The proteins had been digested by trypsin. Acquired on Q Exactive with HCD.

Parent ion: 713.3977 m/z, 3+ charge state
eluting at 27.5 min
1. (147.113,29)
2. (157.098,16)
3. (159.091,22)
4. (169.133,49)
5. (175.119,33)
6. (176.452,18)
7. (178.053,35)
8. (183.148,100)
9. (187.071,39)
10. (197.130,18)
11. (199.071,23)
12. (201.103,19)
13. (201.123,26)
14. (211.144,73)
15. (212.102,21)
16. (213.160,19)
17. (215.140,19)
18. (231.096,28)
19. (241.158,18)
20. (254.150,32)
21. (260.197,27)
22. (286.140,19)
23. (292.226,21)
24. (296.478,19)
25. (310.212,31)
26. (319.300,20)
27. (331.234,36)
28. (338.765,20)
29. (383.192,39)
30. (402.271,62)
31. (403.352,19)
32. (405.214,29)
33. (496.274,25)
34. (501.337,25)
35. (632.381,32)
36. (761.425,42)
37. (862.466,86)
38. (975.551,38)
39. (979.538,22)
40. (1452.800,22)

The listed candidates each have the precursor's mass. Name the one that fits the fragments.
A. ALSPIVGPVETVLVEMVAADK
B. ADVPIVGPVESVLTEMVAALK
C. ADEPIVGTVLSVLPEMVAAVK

B, which is ADVPIVGPVESVLTEMVAALK.

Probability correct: 0.99
Fragment assignments: 147.113 = y1, 187.071 = b2, 254.150 = int(VGP), 260.197 = y2, 286.140 = b3, 310.212 = int(VPI), 331.234 = y3, 383.192 = b4, 402.271 = y4, 496.274 = b5, 501.337 = y5, 632.381 = y6, 761.425 = y7, 862.466 = y8, 975.551 = y9